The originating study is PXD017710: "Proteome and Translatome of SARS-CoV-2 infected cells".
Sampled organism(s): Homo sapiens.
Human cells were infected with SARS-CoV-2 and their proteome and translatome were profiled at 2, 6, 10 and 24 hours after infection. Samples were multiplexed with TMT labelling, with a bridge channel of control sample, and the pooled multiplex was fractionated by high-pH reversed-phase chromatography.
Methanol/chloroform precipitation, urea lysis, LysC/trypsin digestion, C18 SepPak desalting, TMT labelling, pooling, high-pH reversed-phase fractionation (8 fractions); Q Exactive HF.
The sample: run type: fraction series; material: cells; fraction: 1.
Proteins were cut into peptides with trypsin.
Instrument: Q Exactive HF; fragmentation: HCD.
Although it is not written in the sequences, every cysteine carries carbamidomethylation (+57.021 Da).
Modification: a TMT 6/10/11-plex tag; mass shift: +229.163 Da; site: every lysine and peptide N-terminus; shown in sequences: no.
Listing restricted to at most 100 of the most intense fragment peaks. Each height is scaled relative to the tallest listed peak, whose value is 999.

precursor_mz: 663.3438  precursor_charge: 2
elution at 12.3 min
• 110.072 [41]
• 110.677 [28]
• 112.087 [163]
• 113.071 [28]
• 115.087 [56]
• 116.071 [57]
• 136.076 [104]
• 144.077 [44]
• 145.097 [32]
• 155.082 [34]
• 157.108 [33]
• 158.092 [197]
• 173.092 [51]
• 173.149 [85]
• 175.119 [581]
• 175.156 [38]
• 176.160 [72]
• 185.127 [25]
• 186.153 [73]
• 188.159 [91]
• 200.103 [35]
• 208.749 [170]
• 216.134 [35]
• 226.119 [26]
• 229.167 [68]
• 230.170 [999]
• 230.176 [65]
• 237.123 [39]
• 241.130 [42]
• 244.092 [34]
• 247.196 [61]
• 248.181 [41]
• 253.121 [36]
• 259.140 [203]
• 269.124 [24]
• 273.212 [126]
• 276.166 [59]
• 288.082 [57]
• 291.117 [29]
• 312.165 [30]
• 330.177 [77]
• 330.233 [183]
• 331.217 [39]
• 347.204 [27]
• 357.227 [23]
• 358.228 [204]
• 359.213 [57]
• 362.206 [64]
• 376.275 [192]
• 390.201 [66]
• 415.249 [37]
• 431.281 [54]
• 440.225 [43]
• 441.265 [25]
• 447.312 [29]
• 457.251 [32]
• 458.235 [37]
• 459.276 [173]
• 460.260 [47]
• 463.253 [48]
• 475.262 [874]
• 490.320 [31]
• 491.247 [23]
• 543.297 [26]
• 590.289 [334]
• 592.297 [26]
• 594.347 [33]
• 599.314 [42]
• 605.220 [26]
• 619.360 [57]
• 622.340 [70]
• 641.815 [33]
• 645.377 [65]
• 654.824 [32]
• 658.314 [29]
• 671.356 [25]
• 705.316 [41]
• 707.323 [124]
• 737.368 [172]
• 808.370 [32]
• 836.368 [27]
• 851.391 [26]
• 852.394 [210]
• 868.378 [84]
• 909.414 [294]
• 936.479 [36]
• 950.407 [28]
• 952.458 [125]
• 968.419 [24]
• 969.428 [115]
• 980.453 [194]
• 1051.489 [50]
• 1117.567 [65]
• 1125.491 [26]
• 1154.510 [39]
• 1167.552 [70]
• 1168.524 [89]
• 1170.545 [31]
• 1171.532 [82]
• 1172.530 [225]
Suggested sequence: CTTDENK 0.90
PTMs: only the fixed ones; Chemical formula: C48[13C]8H94N12[15N]2O20S; Error: +2.4 ppm; Intensity explained: 19%; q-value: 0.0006; Source protein: H/ACA ribonucleoprotein complex subunit 1 (GAR1, Q9NY12); Protein positions: 88-94; Species: Homo sapiens
Marked peaks: cleaved tag = 230.170; a1 = 362.206; y1 = 376.275; b1 = 390.201; a2 = 463.253; y2 = 490.320; b2 = 491.247; b3 = 592.297; y3 = 619.360; p-NH3^2+ = 654.824; b4 = 707.323; a5 = 808.370; b5 = 836.368; y6 = 936.479; b6 = 950.407
Likely co-fragmented peptide: QTYDDGAATR (2+), giving y1 = 175.119; y2 = 276.166; y3 = 347.204; b2 = 459.276; y5 = 475.262; y6 = 590.289; b3 = 622.340; y7 = 705.316; b4 = 737.368; b5 = 852.394; y8 = 868.378; b6 = 909.414; y9 = 969.428; b7 = 980.453; b8 = 1051.489